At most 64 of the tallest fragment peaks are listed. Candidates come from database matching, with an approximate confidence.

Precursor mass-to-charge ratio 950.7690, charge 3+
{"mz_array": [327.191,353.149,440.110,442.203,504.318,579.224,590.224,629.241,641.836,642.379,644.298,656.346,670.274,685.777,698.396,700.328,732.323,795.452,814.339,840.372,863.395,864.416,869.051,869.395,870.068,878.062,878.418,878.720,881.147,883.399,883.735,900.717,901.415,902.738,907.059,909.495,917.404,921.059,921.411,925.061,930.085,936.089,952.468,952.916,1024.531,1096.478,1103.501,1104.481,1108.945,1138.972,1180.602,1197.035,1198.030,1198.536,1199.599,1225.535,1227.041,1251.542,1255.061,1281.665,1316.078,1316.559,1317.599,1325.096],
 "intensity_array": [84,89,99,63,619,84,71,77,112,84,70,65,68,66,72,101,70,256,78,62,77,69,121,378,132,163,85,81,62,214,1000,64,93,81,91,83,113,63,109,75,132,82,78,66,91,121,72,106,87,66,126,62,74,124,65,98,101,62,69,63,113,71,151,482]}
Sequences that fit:
1) TTPTGWTLDQC[+71.0371]IQTGVDNPGHPFIK with an iron(III) ion in place of three protons (+52.911 Da); the site is not settled [possible, 40%]
Measured neutral mass: 2849.285 Da
Ion assignments: y4 = 504.318; y7 = 795.452; y23 3+ = 883.399; y11 = 1180.602; y23-NH3 2+ = 1316.078; y21 2+ = 1225.535; y9 = 1024.531; y8 = 909.495; y6 = 698.396; b6 = 644.298; y12 = 1281.665; y20 2+ = 1197.035

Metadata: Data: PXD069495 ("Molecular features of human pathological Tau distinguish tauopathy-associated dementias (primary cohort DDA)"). Species: Homo sapiens. The sample: material: cerebral cortex; clinical group: chronic traumatic encephalopathy; extract: sarkosyl-insoluble fraction. Proteolysis: trypsin. The instrument in this experiment was timsTOF Pro.